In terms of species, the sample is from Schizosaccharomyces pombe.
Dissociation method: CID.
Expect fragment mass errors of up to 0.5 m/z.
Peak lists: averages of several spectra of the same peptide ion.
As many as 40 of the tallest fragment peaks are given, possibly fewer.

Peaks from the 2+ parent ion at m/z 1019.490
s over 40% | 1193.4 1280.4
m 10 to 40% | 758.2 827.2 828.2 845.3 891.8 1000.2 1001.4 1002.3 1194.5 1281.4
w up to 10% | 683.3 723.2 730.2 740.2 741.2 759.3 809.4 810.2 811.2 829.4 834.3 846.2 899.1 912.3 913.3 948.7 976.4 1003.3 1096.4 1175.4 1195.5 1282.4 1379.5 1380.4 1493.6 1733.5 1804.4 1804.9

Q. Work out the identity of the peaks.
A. 683.3 (y7), 811.2 (y8), 912.3 (y9), 1096.4 (y11), 1193.4 (y12), 1280.4 (y13), 1379.5 (y14), 1493.6 (y15), 758.2 (b8), 845.3 (b9), 1733.5 (b18), 1175.4 (y12-H2O), 740.2 (b8-H2O), 741.2 (b8-NH3), 827.2 (b9-H2O), 730.2 (a8), 759.3 (b8 isotope), 846.2 (b9 isotope), 1194.5 (y12 isotope), 1281.4 (y13 isotope), 1380.4 (y14 isotope)

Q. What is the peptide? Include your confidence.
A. AAVDTSNVSPPSTQTGGYASK
Reliability: very high, 99%

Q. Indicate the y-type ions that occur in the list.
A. y7, y8, y9, y11, y12, y13, y14 and y15.

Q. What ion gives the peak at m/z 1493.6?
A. The ion y15 gives the peak at m/z 1493.6; it corresponds to the last 15 residues (NVSPPSTQTGGYASK), charge 1+.

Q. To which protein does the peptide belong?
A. Protein lsd90 (lsd90, A9ZLL8), residues 91 to 111.

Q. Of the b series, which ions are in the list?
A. b8, b9 and b18.